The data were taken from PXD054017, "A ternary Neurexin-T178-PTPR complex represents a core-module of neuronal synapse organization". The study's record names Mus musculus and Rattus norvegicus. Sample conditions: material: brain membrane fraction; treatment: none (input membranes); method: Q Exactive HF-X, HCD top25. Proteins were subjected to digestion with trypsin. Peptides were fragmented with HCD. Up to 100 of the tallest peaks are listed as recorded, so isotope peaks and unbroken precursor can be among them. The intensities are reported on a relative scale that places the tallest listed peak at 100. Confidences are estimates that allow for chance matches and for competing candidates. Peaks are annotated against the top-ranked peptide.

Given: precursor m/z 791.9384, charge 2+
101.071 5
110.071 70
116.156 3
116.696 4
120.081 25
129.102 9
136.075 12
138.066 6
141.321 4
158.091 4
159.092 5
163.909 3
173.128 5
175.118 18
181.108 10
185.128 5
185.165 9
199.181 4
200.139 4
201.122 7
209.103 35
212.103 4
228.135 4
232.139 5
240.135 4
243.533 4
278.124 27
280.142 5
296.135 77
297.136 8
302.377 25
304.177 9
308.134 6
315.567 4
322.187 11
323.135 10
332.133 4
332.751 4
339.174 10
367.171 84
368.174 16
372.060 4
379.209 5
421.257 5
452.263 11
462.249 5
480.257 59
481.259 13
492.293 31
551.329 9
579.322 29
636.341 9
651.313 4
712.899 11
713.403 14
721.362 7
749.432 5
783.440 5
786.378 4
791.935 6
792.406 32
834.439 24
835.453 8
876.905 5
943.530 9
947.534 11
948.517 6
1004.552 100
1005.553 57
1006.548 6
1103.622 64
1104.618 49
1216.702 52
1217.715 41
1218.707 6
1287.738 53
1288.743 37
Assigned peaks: [(175.118, "y1 +R"), (232.139, "y2 +G"), (379.209, "y3 +F"), (492.293, "y4 +L"), (721.362, "y6 +ND"), (834.439, "y7 +L"), (947.534, "y8 +L"), (1004.552, "y9 +G"), (1103.622, "y10 +V"), (1216.702, "y11 +L"), (1287.738, "y12 +A"), (712.899, "y13++ +H"), (296.135, "b3 +SAH"), (367.171, "b4 +A"), (480.257, "b5 +L"), (579.322, "b6 +V"), (636.341, "b7 +G"), (749.432, "b8 +L"), (158.091, "y1-NH3"), (278.124, "b3-H2O"), (462.249, "b5-H2O"), (339.174, "a4"), (452.263, "a5"), (551.329, "a6"), (791.935, "p++"), (181.108, "int(AH-CO)"), (185.128, "int(AL)"), (200.139, "int(LN-CO)"), (209.103, "int(AH)"), (228.135, "int(LN)"), (280.142, "int(AHA)"), (322.187, "int(HAL)"), (421.257, "int(HALV)"), (110.071, "H immonium"), (120.081, "F immonium"), (297.136, "b3 isotope"), (368.174, "b4 isotope"), (481.259, "b5 isotope"), (713.403, "y13++ isotope"), (835.453, "y7 isotope"), (1005.553, "y9 isotope"), (1006.548, "y9 2nd isotope"), (1104.618, "y10 isotope"), (1217.715, "y11 isotope"), (1218.707, "y11 2nd isotope"), (1288.743, "y12 isotope")]
Assignment: SAHALVGLLNDLFGR
P(correct): 99%
Modifications: none; Error: -0.3 ppm; Share of listed intensity explained: 84%; Backbone bonds with an ion: 12 of 14; Observed mass: 1581.862 Da